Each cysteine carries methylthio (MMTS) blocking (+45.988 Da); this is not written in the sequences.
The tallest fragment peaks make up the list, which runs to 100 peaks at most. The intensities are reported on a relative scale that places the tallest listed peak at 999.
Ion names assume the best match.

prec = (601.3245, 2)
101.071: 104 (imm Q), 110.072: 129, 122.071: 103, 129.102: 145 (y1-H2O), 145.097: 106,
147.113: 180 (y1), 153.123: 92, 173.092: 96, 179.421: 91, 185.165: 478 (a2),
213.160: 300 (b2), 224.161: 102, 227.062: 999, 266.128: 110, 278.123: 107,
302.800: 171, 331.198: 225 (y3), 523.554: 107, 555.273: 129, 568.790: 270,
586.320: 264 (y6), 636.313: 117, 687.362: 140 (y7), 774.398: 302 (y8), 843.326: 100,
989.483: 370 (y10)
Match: VLSQSTPGTPSK
Reliability: very high
Mass error: -0.5 ppm
Bond coverage: 6 of 11
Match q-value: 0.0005
Protein: Protein lin-54 homolog (LIN54, Q6MZP7)
Protein positions: 272-283
Residues whose order the peaks leave open: V1-L2, S3-Q4, P7-T9, P10-S11

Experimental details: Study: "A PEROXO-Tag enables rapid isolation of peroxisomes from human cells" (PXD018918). Sample from Homo sapiens. The sample: strain: HEK293T; material: whole-cell lysate; extract: none (whole-cell digest); pool: Control-PEROXO and HA-PEROXO cells combined, high pH fractionated. Proteolysis was carried out with trypsin. Acquisition instrument: Q Exactive HF-X.